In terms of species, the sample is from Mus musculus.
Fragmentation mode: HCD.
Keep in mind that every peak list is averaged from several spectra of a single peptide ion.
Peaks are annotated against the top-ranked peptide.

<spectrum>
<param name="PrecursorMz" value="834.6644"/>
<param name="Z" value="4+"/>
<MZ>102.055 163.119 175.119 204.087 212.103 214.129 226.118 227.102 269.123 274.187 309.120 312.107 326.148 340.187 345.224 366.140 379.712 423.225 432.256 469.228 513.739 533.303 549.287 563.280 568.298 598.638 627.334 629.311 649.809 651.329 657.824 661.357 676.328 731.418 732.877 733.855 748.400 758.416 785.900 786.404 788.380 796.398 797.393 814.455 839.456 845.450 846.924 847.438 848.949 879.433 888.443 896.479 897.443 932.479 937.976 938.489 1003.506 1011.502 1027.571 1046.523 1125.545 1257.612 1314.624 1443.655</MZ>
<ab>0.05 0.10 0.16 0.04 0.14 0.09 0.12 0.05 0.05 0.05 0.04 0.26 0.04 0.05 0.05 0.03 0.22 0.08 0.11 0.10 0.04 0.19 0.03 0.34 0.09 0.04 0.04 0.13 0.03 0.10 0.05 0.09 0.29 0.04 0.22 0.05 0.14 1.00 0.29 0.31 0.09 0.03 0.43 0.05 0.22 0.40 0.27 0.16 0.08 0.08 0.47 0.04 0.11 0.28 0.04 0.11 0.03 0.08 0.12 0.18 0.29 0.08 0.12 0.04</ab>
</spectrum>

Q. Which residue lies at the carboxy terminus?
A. It is arginine (R).

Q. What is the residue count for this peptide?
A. Its length is 29 residues.

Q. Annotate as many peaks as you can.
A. 175.119 [y1 +R] | 274.187 [y2 +V] | 345.224 [y3 +A] | 432.256 [y4 +S] | 533.303 [y5 +T] | 661.357 [y6 +Q] | 758.416 [y7 +P] | 379.712 [y7^2] | 845.450 [y8 +S] | 423.225 [y8^2] | 932.479 [y9 +S] | 1046.523 [y10 +N] | 1257.612 [y12 +PN] | 629.311 [y12^2] | 1314.624 [y13 +G] | 657.824 [y13^2] | 1443.655 [y14 +E] | 312.107 [b1 +(+144.10)-S(+79.97)] | 513.739 [b7^2] | 1125.545 [b8 +V] | 563.280 [b8^2] | 676.328 [b10^2 +PE] | 732.877 [b11^2 +I] | 797.393 [b12^2 +E] | 846.924 [b13^2 +V] | 897.443 [b14^2 +T] | 1011.502 [b16^2 +VE] | 1027.571 [b8-H3PO4] | 627.334 [b10-H3PO4^2] | 748.400 [b12-H3PO4^2] | 788.380 [b12-H2O^2] | 888.443 [b14-H2O^2] | 937.976 [b15-H2O^2] | 212.103 [int. PN] | 226.118 [int. PQ] | 227.102 [int. PE] | 269.123 [int. GPN] | 326.148 [int. PNN] | 340.187 [int. PEI] | 469.228 [int. PEIE] | 568.298 [int. PEIEV] | 102.055 [Imm-E] | 847.438 [b13^2 iso1]

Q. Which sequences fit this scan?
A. (+144.10)-S(+79.97)PGSNSK(+144.10)VPEIEVTVEGPNNSSPQTSAVR (good)

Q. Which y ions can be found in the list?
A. y1, y2, y3, y4, y5, y6, y7, y8, y9, y10, y12, y13 and y14.

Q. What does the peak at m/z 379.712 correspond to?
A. The peak at m/z 379.712 belongs to y7^2, i.e. the last 7 residues (PQTSAVR), charge 2+.